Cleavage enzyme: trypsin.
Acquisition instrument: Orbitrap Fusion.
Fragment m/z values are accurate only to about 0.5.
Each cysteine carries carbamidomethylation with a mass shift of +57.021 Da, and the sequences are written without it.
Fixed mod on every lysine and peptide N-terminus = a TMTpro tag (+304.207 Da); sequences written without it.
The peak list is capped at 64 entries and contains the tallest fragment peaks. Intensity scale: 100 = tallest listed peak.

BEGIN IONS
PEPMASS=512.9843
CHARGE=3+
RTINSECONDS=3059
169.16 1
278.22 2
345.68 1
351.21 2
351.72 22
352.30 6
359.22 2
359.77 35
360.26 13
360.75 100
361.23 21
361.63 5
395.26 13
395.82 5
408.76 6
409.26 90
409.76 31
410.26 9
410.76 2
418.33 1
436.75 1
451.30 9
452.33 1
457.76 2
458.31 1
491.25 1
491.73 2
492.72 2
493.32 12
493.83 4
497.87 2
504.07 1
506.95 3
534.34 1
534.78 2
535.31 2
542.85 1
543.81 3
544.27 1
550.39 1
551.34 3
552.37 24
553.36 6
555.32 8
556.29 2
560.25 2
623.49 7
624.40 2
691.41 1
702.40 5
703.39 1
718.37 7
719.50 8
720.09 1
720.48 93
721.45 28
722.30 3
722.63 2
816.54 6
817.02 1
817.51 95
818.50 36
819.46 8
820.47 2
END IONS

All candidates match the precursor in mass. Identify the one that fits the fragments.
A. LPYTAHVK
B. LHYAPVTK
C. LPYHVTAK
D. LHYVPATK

Answer: D, LHYVPATK.

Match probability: 99%
What each peak is:
y4-H2O(2+) 351.72
b3(2+) 359.77
y4(2+) 360.75
b4(2+) 409.26
y1 451.30
y1 13C 452.33
b6(2+) 493.32
b7-H2O(2+) 534.78
b7(2+) 543.81
y7-H2O(2+) 551.34
y2 552.37
y2 13C 553.36
b2 555.32
b2 13C 556.29
y7(2+) 560.25
y3 623.49
y3 13C 624.40
y4-H2O 702.40
y4-H2O 13C 703.39
b3 718.37
y4 720.48
y4 13C 721.45
b4 817.51
b4 13C 818.50